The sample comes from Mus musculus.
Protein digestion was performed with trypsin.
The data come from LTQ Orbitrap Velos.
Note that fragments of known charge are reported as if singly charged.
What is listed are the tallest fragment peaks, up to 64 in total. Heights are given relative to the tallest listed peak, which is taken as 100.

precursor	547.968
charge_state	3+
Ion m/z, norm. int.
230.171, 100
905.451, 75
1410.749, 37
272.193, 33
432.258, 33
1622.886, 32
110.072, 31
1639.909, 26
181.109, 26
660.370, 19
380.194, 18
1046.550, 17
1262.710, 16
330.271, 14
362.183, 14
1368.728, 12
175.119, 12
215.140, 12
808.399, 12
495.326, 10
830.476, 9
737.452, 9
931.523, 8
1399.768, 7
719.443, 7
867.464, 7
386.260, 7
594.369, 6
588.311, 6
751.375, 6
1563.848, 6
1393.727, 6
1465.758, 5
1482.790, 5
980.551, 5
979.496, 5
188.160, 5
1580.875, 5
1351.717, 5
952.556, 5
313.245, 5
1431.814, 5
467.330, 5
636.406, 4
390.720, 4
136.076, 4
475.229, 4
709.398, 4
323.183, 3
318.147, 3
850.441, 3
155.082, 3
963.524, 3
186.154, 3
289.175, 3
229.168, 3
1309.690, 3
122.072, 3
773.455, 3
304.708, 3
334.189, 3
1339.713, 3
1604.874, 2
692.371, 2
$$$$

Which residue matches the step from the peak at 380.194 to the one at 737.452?
It works out to 357.258, which fits lysine (K) with a TMT 6/10/11-plex tag (residue mass 357.258).

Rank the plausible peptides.
EIHK[TMT6plex]PGYLANDR
Est. probability: 99%
Other candidates: none

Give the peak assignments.
110.07 -> H immonium; 136.08 -> Y immonium; 175.12 -> y1; 215.14 -> a2; 230.17 -> tag ion; 318.15 -> int(PGY); 362.18 -> b3-H2O; 380.19 -> b3; 475.23 -> y4; 588.31 -> y5; 719.44 -> b4-H2O; 737.45 -> b4; 751.38 -> y6; 808.40 -> y7; 905.45 -> y8; 1262.71 -> y9; 1399.77 -> y10

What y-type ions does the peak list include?
y1, y4, y5, y6, y7, y8, y9 and y10.

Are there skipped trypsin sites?
It has none.

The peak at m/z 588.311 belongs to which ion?
That's y5 at m/z 588.311, in other words the last 5 residues (LANDR), charge 1+.

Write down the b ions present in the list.
b3 and b4.